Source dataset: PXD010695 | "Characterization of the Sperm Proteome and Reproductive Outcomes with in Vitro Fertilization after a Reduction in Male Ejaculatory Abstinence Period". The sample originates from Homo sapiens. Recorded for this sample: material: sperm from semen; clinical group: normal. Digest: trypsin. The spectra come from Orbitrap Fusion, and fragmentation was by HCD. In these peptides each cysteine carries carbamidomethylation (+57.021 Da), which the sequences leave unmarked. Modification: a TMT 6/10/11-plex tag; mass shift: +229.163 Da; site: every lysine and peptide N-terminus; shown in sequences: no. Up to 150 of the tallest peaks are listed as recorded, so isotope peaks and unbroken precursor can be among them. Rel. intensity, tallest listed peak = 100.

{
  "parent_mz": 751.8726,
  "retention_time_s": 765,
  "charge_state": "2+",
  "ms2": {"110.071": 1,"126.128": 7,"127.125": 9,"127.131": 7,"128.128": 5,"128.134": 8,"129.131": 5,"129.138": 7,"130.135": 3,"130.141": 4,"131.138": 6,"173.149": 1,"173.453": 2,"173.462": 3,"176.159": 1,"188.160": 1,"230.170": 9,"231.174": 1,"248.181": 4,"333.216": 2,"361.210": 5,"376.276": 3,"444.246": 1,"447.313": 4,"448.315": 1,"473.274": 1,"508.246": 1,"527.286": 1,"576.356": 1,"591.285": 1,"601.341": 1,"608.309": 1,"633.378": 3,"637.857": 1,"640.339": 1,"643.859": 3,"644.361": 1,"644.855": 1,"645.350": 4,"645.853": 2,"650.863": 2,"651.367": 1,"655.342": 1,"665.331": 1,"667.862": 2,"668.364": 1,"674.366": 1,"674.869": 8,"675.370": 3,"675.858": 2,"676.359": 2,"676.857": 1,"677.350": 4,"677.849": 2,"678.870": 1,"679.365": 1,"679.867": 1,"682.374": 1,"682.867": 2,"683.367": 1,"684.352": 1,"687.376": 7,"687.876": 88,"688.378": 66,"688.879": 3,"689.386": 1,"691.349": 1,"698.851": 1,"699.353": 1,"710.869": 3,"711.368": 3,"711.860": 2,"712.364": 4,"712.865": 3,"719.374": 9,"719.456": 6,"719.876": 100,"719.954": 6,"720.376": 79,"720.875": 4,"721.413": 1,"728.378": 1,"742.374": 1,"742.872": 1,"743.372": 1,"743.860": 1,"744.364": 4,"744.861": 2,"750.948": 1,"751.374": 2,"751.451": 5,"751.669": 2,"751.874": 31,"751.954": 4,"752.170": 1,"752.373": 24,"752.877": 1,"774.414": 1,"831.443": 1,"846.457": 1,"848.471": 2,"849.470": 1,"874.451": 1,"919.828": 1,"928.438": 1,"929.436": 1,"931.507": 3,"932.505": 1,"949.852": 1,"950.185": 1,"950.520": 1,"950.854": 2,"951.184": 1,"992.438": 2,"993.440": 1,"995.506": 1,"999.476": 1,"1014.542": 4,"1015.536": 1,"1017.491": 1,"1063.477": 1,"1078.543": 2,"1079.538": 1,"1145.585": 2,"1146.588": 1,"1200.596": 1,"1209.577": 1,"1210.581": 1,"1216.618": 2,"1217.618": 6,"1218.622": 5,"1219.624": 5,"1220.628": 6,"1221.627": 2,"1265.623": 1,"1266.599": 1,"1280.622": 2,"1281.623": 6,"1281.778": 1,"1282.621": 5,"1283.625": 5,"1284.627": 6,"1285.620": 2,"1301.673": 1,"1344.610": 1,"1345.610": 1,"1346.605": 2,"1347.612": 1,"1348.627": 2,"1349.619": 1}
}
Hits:
#1 MM(+15.99)M(+15.99)QSGEAK (more likely than not)
#2 M(+15.99)MM(+15.99)QSGEAK (less likely)
Protein's organism: Homo sapiens
Peaks accounted for for the leading candidate:
* 719.876 = parent-64^2+
* 720.376 = parent-64^2+ isotope
* 751.874 = parent^2+
* 752.373 = parent^2+ isotope
* 230.170 = tag ion
* 127.125 = tag reporter
* 128.134 = tag reporter
* 127.131 = tag reporter
* 129.138 = tag reporter
* 126.128 = tag reporter
* 131.138 = tag reporter
* 128.128 = tag reporter
* 361.210 = b1
* 129.131 = tag reporter
* 447.313 = y2
* 720.875 = parent-64^2+ 2nd isotope
* 130.141 = tag reporter
* 376.276 = y1
* 130.135 = tag reporter
* 633.378 = y4
* 931.507 = y7-64
* 333.216 = a1
* 848.471 = y6
* 1078.543 = y8-64
* 992.438 = b7-64
* 444.246 = b2-64
* 1063.477 = b8-64
* 1079.538 = y8-64 isotope
* 752.877 = parent^2+ 2nd isotope
* 932.505 = y7-64 isotope
* 831.443 = y6-17
* 995.506 = y7
* 576.356 = y3
* 508.246 = b2
* 591.285 = b3-64
* 849.470 = y6 isotope
* 993.440 = b7-64 isotope
* 448.315 = y2 isotope
* 231.174 = tag ion isotope